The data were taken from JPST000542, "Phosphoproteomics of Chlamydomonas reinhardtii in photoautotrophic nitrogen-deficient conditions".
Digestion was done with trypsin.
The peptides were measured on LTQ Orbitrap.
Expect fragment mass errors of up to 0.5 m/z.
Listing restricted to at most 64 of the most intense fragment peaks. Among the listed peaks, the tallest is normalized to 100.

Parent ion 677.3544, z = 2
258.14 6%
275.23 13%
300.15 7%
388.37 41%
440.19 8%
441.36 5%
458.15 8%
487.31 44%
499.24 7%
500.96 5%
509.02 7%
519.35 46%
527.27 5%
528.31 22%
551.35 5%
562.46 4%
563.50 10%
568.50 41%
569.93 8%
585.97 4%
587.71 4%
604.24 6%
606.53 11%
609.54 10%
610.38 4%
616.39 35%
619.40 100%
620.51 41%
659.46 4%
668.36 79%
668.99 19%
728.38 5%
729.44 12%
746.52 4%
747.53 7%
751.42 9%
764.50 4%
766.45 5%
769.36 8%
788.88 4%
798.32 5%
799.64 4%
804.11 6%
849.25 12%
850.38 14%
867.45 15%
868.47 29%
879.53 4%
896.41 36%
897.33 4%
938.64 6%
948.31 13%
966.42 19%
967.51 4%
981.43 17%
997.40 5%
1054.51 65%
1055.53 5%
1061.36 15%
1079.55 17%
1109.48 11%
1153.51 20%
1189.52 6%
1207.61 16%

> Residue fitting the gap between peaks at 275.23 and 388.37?
It works out to 113.14, which fits leucine or isoleucine (L/I) (residue mass 113.08).

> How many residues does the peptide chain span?
The peptide is 12 residues long.

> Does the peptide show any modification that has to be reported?
Yes, the peptide is modified: phosphorylation on S6.

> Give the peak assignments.
258.14  y2-NH3
275.23  y2
300.15  b3
388.37  y3
458.15  b5
487.31  y4
499.24  y8(2+)
527.27  b6-H3PO4
568.50  y10-H2O(2+)
616.39  y5
668.36  precursor-H2O(2+)
729.44  y6
769.36  b8-H3PO4
798.32  y7-H3PO4
867.45  b8
868.47  b9-H3PO4
896.41  y7
897.33  y7 isotope
966.42  b9
967.51  b9 isotope
981.43  b10-H3PO4
997.40  y8
1054.51  y9
1079.55  b10
1109.48  b11-H3PO4
1153.51  y10
1189.52  b11-H2O
1207.61  b11

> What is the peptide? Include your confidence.
SIVGTS[Phospho]LEVIQK
Confidence: near certain
Not ruled out: none found

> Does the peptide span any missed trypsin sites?
No, none.

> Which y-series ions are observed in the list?
y2, y3, y4, y5, y6, y7, y8, y9 and y10.